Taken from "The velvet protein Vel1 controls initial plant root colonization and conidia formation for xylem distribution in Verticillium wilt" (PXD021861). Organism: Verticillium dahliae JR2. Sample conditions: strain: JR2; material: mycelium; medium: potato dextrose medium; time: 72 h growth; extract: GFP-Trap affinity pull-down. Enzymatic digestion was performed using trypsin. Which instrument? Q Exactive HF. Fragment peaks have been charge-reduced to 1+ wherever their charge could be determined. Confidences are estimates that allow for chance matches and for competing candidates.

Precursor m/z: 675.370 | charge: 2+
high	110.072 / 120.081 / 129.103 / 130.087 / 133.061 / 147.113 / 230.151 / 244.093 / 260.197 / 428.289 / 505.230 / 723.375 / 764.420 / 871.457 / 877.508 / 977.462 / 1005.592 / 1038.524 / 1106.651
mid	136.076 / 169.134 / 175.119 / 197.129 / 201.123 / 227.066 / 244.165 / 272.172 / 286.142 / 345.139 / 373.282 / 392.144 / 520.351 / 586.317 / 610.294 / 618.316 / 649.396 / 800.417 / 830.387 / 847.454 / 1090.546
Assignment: DQTKIDEFLIK
Confidence in the match: 99%
PTMs: none | Elemental formula: C61H100N14O20 | Matched intensity: 68% | Cleavages seen: 9 of 10 | From protein: Enolase (BJF96_g7533, A0A2J8FR21) | Position in protein: 86-96
Peak assignments: y1-H2O+ at 129.103, y1+ at 147.113, y7+ at 877.508, b2+ at 244.093, imm F at 120.081, y2+ at 260.197, y1-NH3+ at 130.087, b8+ at 977.462, y8+ at 1005.592, y9+ at 1106.651, y6+ at 764.420, internal IDEF at 505.230, internal TK at 230.151, b2-NH3+ at 227.066, b9+ at 1090.546, b3+ at 345.139, y4+ at 520.351, y5+ at 649.396, b5+ at 586.317, y3+ at 373.282, b7+ at 830.387, internal DEF at 392.144